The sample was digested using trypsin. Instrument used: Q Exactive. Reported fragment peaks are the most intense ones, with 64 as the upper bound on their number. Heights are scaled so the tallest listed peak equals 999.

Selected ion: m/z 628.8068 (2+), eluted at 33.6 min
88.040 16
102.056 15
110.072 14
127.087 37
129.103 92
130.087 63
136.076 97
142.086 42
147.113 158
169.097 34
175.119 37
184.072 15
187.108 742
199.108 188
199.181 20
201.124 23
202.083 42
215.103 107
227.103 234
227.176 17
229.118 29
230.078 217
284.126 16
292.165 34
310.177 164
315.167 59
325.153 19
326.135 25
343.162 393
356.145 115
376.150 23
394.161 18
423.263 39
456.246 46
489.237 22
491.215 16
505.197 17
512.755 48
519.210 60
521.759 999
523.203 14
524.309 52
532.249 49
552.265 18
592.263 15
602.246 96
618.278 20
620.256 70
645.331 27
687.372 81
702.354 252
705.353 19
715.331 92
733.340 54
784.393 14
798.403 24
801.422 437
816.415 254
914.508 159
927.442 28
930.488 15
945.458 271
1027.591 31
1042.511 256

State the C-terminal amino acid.
Lysine, symbol K.

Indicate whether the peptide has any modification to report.
No, none to report.

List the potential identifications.
1. DVPEEYTIYK, 0.99

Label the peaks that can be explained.
88.040 -> a1+, 102.056 -> imm E, 129.103 -> y1-H2O+, 130.087 -> y1-NH3+, 136.076 -> imm Y, 147.113 -> y1+, 187.108 -> a2+, 199.108 -> int(PE-CO), 215.103 -> b2+, 227.103 -> int(PE), 292.165 -> y2-H2O+, 310.177 -> y2+, 356.145 -> int(PEE), 376.150 -> int(EYT-H2O), 394.161 -> int(EYT), 423.263 -> y3+, 512.755 -> y8-H2O++, 519.210 -> int(PEEY), 521.759 -> y8++, 523.203 -> int(EEYT), 524.309 -> y4+, 620.256 -> int(PEEYT), 687.372 -> y5+, 733.340 -> int(PEEYTI), 798.403 -> y6-H2O+, 816.415 -> y6+, 927.442 -> y7-H2O+, 945.458 -> y7+, 1042.511 -> y8+
Apparently also in the isolation window: NDLIVGINNER/2 at m/z 628.83, with 175.119 -> y1+, 230.078 -> b2+, 343.162 -> b3+, 456.246 -> b4+, 532.249 -> y4+, 645.331 -> y5+, 702.354 -> y6+, 801.422 -> y7+, 914.508 -> y8+, 1027.591 -> y9+